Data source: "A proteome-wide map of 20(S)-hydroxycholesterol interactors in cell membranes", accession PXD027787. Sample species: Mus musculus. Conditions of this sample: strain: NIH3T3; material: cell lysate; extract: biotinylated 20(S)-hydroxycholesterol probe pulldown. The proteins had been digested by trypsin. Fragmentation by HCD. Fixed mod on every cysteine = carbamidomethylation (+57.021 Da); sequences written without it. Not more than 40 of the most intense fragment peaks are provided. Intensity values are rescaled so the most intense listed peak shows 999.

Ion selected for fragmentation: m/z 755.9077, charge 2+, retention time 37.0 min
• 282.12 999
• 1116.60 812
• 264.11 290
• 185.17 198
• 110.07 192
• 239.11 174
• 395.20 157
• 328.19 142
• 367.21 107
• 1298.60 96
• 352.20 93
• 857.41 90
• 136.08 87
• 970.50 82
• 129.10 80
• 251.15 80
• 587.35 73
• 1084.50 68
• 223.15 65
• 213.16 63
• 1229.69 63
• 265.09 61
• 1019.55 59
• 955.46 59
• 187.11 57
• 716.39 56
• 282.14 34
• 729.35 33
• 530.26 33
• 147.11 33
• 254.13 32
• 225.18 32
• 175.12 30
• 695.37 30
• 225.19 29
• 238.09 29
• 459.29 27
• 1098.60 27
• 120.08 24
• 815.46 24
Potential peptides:
1. [+43.0058]-THLPGFVEQAGALK (prob. 90%)
PTMs: carbamylation on the N-terminus
Molecular formula: C68H107N19O20
Monoisotopic mass: 1509.7940 Da
Share of listed intensity explained: 69%
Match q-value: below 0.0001
Precursor neutral mass: 1509.801 Da
Matched peaks:
282.12: b2
1116.60: y11
264.11: b2-H2O
110.07: immonium H
395.20: b3
367.21: a3
129.10: y1-H2O
251.15: int HL
587.35: y6
223.15: int HL-CO
1229.69: y12
1019.55: y10
716.39: y7
530.26: int PGFVE
147.11: y1
254.13: a2
459.29: y5
1098.60: y11-H2O
120.08: immonium F
815.46: y8